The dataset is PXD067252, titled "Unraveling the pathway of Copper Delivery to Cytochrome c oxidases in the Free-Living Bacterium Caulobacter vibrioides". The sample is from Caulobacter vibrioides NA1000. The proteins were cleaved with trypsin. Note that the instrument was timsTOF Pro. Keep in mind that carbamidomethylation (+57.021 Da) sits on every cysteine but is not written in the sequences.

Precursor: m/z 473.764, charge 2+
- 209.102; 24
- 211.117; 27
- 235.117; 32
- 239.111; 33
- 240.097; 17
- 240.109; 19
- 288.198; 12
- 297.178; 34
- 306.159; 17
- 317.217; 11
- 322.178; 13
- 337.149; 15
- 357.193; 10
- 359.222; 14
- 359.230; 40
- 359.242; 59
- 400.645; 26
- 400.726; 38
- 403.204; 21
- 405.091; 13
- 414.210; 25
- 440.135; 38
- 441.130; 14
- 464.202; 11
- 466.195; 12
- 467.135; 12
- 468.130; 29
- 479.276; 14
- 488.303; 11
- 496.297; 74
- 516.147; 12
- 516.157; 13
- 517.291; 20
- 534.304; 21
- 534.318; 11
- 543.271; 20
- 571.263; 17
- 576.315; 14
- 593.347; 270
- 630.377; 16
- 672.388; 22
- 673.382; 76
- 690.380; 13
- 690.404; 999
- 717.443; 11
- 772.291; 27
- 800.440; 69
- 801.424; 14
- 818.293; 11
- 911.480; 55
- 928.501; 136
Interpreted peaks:
ion	m/z
y2+	288.198
y3+	359.242
y4+	496.297
y5+	593.347
y5++	297.178
y6+	690.404
y4-NH3+	479.276
y5-NH3+	576.315
y6-NH3+	673.382
y7-NH3+	801.424
b2-H2O+	239.111
b2-NH3+	240.097
b3-NH3+	337.149
b5-NH3+	571.263
int(HA)	209.102
int(PH)	235.117
int(PPHA)	403.204
Candidate peptides: {"QQPPHALR": "secure"}
Formula: C41H67N15O11; Explained intensity: 67%; Bond coverage: 5 of 7; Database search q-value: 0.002; Source protein: 3-hydroxybutyryl-CoA dehydratase (CCNA_02658, A0A0H3CCN9); Location: 206-213; Organism: Caulobacter vibrioides; Observed mass: 945.513 Da; Specificity: one end was not made by the enzyme; Order taken from the database: L7-R8